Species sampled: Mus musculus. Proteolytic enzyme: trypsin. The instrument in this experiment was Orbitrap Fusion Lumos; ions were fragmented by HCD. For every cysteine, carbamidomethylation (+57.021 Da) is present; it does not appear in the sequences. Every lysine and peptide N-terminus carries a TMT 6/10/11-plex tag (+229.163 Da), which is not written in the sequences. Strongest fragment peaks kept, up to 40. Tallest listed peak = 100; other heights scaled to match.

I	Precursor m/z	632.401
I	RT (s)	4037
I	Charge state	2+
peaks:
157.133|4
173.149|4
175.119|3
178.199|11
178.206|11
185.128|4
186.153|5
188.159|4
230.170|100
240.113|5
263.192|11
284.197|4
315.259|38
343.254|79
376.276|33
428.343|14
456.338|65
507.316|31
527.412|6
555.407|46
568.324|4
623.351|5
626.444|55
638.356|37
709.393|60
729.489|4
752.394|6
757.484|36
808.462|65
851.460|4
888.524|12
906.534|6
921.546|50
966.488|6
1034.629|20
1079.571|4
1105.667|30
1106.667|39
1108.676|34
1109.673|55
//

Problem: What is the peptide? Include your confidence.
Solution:
1. LIVAMMK (0.99)

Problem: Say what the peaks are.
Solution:
- cleaved tag, 230.170
- int. IVA, 284.197
- a1+, 315.259
- b1+, 343.254
- y1+, 376.276
- a2+, 428.343
- b2+, 456.338
- y2+, 507.316
- a3+, 527.412
- b3+, 555.407
- b4+, 626.444
- y3+, 638.356
- y4+, 709.393
- a5+, 729.489
- b5+, 757.484
- y5+, 808.462
- b6+, 888.524
- y6+, 921.546

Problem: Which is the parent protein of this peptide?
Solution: Annexin A5 (Anxa5, P48036), residues 78 to 84.